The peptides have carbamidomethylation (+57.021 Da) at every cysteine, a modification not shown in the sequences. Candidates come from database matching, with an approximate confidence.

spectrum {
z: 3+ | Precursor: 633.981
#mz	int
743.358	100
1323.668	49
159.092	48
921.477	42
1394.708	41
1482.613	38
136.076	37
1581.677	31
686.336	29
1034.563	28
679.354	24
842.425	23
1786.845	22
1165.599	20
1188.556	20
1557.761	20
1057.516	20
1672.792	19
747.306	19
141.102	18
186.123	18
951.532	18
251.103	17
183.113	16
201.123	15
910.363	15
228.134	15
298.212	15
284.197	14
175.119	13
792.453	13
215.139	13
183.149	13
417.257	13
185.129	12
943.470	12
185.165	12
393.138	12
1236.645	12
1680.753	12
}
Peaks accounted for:
m/z 417.257: y3 +RNK
m/z 679.354: y5 +FD
m/z 921.477: y7 +EI
m/z 1034.563: y8 +I
m/z 1165.599: y9 +M
m/z 1236.645: y10 +A
m/z 1323.668: y11 +S
m/z 1394.708: y12 +A
m/z 1557.761: y13 +Y
m/z 1672.792: y14 +D
m/z 1786.845: y15 +N
m/z 228.134: b2 +IN
m/z 393.138: int. NDY
m/z 136.076: immonium Y
Top candidate: INDYASAMIEIFDRNK
ID confidence: 0.99
Mods: none; Molecular formula: C83H130N22O27S; Calculated mass: 1898.9196 Da; Cleavages seen: 11 of 15; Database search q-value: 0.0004; From protein: EF-hand domain-containing protein (NEMVEDRAFT_v1g236565, A7RRJ5); Residues: 153-168; Organism: Nematostella vectensis; Measured neutral mass: 1898.921 Da; Order not shown by the fragments: E10-I11, F12-D13, R14-K16

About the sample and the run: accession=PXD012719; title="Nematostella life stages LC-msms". Organism: Nematostella vectensis. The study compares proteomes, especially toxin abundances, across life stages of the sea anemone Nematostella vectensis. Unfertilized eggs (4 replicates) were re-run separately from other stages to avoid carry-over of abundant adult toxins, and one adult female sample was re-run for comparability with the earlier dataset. Proteolysis was carried out with trypsin. Source instrument: Q Exactive. Where isotope peaks gave a fragment's charge, it was converted to its singly charged m/z.